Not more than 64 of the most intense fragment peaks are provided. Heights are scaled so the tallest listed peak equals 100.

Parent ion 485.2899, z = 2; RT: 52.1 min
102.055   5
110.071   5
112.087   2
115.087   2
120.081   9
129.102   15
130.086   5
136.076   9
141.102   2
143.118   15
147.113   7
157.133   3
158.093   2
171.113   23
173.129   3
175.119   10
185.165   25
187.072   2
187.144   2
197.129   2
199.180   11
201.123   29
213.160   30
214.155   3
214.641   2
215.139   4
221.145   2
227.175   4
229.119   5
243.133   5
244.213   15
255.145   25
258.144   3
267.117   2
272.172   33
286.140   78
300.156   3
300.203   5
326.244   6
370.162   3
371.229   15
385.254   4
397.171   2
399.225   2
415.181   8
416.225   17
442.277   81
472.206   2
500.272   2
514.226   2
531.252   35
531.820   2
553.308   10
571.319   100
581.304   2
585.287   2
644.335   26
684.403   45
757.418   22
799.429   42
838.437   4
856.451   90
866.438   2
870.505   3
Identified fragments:
175.119	y1
272.172	y2
416.225	y4
531.252	y5
644.335	y6
757.418	y7
870.505	y8
213.160	b2
326.244	b3
158.093	y1-NH3
255.145	y2-NH3
514.226	y5-NH3
185.165	a2
286.140	int(IN[+0.9840]G)
399.225	int(LIN[+0.9840]G)
112.087	imm R-NH3
Best hit: VLLIN[+0.9840]GSPR [50%] or VLIIN[+0.9840]GSPR [50%]
Observed mass: 968.565 Da

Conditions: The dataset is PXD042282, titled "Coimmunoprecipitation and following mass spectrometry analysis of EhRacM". The sample was taken from Entamoeba histolytica HM-1:IMSS. Sample conditions: strain: HM-1:IMSS; material: trophozoites; genotype: HA-EhRacM overexpression; treatment: DSP crosslinking; medium: BIS medium; extract: anti-HA co-immunoprecipitation eluate. Enzyme: trypsin. Instrument | Orbitrap Fusion Lumos.